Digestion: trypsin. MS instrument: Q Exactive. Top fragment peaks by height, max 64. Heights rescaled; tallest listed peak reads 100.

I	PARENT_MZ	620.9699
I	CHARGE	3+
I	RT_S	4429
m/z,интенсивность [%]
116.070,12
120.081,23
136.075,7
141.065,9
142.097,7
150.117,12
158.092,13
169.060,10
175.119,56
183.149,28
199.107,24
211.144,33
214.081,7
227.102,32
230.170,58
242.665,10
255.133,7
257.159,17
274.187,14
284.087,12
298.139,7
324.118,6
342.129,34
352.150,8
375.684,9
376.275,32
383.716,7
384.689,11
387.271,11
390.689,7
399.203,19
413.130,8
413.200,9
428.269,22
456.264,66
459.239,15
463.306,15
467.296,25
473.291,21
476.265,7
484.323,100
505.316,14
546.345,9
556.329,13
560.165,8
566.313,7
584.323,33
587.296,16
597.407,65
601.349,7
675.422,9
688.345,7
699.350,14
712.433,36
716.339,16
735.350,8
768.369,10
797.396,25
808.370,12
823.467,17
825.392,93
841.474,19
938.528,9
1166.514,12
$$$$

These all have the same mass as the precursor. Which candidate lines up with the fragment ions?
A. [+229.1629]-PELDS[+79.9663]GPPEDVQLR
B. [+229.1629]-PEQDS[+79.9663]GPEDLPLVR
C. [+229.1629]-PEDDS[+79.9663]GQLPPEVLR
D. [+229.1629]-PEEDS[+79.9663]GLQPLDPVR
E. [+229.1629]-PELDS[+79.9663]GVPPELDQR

B
Matched b and y ions per candidate: 2 for A, 12 for B, 3 for C, 3 for D and 2 for E.

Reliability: 99%
Peak identities: {"y4": 484.323, "b6-H3PO4": 825.392, "b2": 456.264, "y5": 597.407, "whole tag": 230.170, "y1": 175.119, "y6": 712.433, "int. PED": 342.129, "b3": 584.323, "int. LP": 211.144, "int. PE": 227.102, "int. LP-CO": 183.149, "y4-NH3": 467.296, "int. PE-CO": 199.107, "a2": 428.269, "y7": 841.474, "y7-H2O": 823.467, "y2-NH3": 257.159, "y2": 274.187, "b4": 699.350, "y1-NH3": 158.092, "a3": 556.329, "b9-H3PO4": 1166.514, "y3": 387.271, "y4 2+": 242.665, "b5-H3PO4": 768.369, "y8": 938.528, "b3-H2O": 566.313, "int. PED-H2O": 324.118}